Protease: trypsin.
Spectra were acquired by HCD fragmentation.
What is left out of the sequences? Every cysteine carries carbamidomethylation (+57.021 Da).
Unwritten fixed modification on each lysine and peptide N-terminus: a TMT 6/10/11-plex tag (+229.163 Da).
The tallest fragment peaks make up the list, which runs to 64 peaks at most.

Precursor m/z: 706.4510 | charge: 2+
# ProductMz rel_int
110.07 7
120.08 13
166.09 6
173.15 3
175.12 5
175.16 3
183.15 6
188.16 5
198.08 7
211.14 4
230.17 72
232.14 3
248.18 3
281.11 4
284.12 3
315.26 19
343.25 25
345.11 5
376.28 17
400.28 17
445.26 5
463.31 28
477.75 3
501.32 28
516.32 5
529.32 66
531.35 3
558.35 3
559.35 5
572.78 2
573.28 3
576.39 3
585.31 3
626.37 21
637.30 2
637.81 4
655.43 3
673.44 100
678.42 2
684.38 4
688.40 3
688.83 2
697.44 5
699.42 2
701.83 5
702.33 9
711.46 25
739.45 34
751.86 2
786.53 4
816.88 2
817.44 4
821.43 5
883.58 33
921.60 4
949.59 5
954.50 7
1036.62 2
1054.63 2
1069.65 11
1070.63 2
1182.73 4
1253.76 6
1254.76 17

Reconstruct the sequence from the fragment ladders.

Converting the precursor at m/z 706.4510 (2+) to neutral mass gives 1410.887 Da.

y series, read from the C-terminus, beginning at water plus a proton (19.018):
y1 376.28: +357.26 = K(+229.16)
y2 463.31: +87.03 = S
y3 576.39: +113.08 = L/I
y4 673.44: +97.05 = P
y5 786.53: +113.09 = L/I
y6 883.58: +97.05 = P
y? 1069.65: +186.07 = tentatively W, or A + D, or E + G, order unknown
Remainder from the last y ion to MH+: 342.24 = L/I with the terminal +229.16

Stepping through the b ions from the N-terminus, beginning from a proton (1.007):
b1 343.25: +342.24 = L/I with the terminal +229.16
b2 400.28: +57.03 = G
b3 529.32: +129.04 = E
b4 626.37: +97.05 = P
b5 739.45: +113.08 = L/I
b7 949.59: +210.14 = tentatively L/I + P, order unknown
b8 1036.62: +87.03 = S
Step from the last b ion to MH+ less water: 357.26 = K(+229.16)

The match is LGEPIPISK (calculated mass 1410.885 Da). The masses do not tell L from I, so that choice is not read from the ladders.

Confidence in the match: 99%
Peak labels: PI-28 internal = 183.15, PI internal = 211.14, cleaved tag = 230.17, GEP internal = 284.12, a1 = 315.26, b1 = 343.25, y1 = 376.28, b2 = 400.28, y2 = 463.31, a3 = 501.32, b3 = 529.32, y3 = 576.39, b4 = 626.37, y4-18 = 655.43, y4 = 673.44, prec-18(2+) = 697.44, a5 = 711.46, b5 = 739.45, y5 = 786.53, y6 = 883.58, a7 = 921.60, b7 = 949.59, b8 = 1036.62, y8 = 1069.65